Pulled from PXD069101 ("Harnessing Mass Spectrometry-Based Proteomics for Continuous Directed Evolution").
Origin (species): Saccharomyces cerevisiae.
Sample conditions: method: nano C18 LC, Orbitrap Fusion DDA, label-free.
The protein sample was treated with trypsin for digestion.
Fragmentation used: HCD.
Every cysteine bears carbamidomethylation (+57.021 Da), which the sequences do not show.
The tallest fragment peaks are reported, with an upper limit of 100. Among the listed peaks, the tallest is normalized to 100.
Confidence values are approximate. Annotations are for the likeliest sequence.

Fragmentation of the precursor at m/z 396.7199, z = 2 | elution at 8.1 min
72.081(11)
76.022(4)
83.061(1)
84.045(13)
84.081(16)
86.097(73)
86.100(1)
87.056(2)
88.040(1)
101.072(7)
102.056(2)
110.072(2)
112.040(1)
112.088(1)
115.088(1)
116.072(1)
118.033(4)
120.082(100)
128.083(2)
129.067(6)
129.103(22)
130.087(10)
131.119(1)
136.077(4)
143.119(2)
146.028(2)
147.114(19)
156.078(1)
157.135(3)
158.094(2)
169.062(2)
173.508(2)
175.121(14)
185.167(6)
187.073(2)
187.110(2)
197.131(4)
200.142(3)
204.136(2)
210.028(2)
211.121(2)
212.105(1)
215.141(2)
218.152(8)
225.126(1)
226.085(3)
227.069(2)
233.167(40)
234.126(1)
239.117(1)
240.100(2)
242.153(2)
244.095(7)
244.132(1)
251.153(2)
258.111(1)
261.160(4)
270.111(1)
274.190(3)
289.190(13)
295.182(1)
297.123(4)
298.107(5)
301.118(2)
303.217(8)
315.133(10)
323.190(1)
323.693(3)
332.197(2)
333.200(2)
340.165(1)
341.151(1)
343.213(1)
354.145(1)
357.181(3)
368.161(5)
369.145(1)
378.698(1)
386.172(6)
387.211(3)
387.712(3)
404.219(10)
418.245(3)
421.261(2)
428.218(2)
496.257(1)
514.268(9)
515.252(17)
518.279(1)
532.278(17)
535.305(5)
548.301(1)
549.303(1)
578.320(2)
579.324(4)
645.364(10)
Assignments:
ion	m/z
y1	147.114
y2	218.152
y3	289.190
y4	404.219
y5	532.278
y6	645.364
b2	261.160
y1-H2O	129.103
y1-NH3	130.087
y2-H2O	200.142
y5-H2O	514.268
y5-NH3	515.252
a2	233.167
precursor-H2O++	387.712
int. DA	187.073
int. IQ	242.153
int. QD	244.095
int. DAA	258.111
int. QDA	315.133
int. IQD	357.181
int. QDAA	386.172
int. IQDA	428.218
Q-NH3 immonium	84.045
K-NH3 immonium	84.081
L/I immonium	86.097
D immonium	88.040
Q immonium	101.072
F immonium	120.082
Putative peptide: FIQDAAK
Confidence: 0.99
Also possible: none close
Molecular formula: C36H57N9O11
Explained intensity: 71%
Bonds covered: 6 of 6
Protein: Tryptophan synthase (TRP5, P00931)
Protein's organism: Saccharomyces cerevisiae
Residues the ladder does not order: none